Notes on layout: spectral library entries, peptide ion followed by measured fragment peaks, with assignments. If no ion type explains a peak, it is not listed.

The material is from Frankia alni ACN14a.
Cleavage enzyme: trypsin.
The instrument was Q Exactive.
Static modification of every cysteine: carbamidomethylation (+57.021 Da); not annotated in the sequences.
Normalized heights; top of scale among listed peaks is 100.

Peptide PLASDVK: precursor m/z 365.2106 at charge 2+
70.066	100	immonium P
72.081	8	immonium V
84.081	9	immonium K-NH3
86.097	6	immonium L/I
101.108	1	immonium K
129.102	30	y1-H2O
130.087	15	y1-NH3
147.113	36	y1
183.149	71	a2
185.129	6	int(LA)
211.144	31	b2
228.170	7	y2-H2O
246.181	58	y2
256.092	4	int(ASD-H2O)
274.104	12	int(ASD)
282.181	9	b3
302.136	1	int(SDV)
351.201	2	b4-H2O
361.209	3	y3
373.173	4	int(ASDV)
387.187	7	int(LASD)
448.239	8	y4
466.231	4	b5-H2O
484.240	15	b5
501.268	1	y5-H2O
519.278	30	y5
632.360	14	y6
P(correct): 99%

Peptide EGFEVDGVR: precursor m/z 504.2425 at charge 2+
72.082	12	immonium V
84.045	8	immonium E-H2O
102.055	27	a1
112.087	2	immonium R-NH3
120.081	100	immonium F
129.103	7	int(GV-CO)
157.096	3	int(GV)
158.093	3	y1-NH3
159.076	4	a2
169.061	10	b2-H2O
175.119	25	y1
177.102	7	int(GF-CO)
187.072	12	b2
205.098	3	int(GF)
249.124	8	int(FE-CO)
274.187	2	y2
277.118	23	int(FE)
316.130	10	b3-H2O
331.209	49	y3
334.139	4	b3
445.172	7	b4-H2O
446.236	41	y4
545.305	41	y5
656.336	13	y6-H2O
674.347	26	y6
821.417	5	y7
878.444	3	y8
P(correct): 99%

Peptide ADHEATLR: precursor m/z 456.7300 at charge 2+
86.097	9	immonium L/I
110.072	85	immonium H
112.087	8	immonium R-NH3
158.092	10	y1-NH3
159.076	5	a2
175.119	31	y1
225.096	3	int(DH-CO)
239.115	3	int(HE-CO)
249.098	3	int(HE-H2O)
253.093	13	int(DH)
267.109	12	int(HE)
271.175	4	y2-NH3
288.202	4	y2
306.120	22	b3-H2O
324.130	25	b3
363.698	100	y6++
382.134	4	int(DHE)
389.250	9	y3
412.207	10	y7-H2O++
412.703	3	y7-NH3++
421.212	26	y7++
425.180	3	a4
435.165	7	b4-H2O
447.722	28	precursor-H2O++
453.172	10	b4
460.288	61	y4
571.321	8	y5-H2O
589.331	83	y5
726.393	4	y6
P(correct): 99%

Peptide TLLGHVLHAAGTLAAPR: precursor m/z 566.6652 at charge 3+
143.082	6	int(AA)
175.119	14	y1
187.144	100	a2
195.088	8	int(GH)
209.105	6	int(HA)
215.139	37	b2
255.145	8	y2-NH3
272.171	6	y2
294.155	12	int(GHV)
308.171	16	int(LGH)
407.240	14	int(LGHV)
414.246	20	y4
436.262	11	b8++
482.770	5	y10++
527.334	9	y5
628.379	6	y6
657.380	11	y13++
685.400	24	y7
685.885	11	y14++
734.456	7	b7
742.429	21	y15++
756.437	29	y8
827.474	30	y9
964.532	24	y10
1077.618	18	y11
P(correct): 99%

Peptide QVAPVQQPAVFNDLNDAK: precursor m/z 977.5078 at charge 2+
169.098	6	int(AP)
169.134	24	int(PV-CO)
197.128	10	int(PV)
200.139	23	a2
210.124	7	b2-H2O
211.107	4	b2-NH3
218.150	10	y2
228.134	27	b2
257.124	15	int(QQ)
268.166	7	int(VAP)
281.161	15	b3-H2O
282.143	6	b3-NH3
299.171	19	b3
325.187	35	int(PVQ)
333.177	4	y3
379.197	7	b4-NH3
396.224	10	b4
447.219	8	y4
453.245	25	int(PVQQ)
478.266	7	b5-NH3
560.303	11	y5
644.304	6	int(PAVFND)
675.330	7	y6
733.398	5	b7-H2O
734.389	6	b7-NH3
751.411	4	b7
789.373	10	y7
828.426	8	y15++
828.923	9	y15++ iso1
863.945	4	y16++
864.449	5	y16++ iso1
936.443	26	y8
968.497	9	precursor-H2O++
1035.512	10	y9
1106.547	7	y10
1185.591	4	y11-H2O
1186.579	9	y11-NH3
1203.601	100	y11
1313.645	5	y12-H2O
1314.639	17	y12-NH3
1331.662	7	y12
1442.696	11	y13-NH3
1459.716	6	y13
1655.840	17	y15
P(correct): 99%

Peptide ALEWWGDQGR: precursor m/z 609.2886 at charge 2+
84.045	4	immonium E-H2O
86.097	100	immonium L/I
101.071	4	immonium Q
102.055	6	immonium E
157.134	44	a2
159.092	26	immonium W
175.119	20	y1
185.129	34	b2
314.171	8	b3
360.199	15	y3
475.228	4	y4
532.248	24	y5
718.326	27	y6
904.406	17	y7
1033.448	8	y8
P(correct): 99%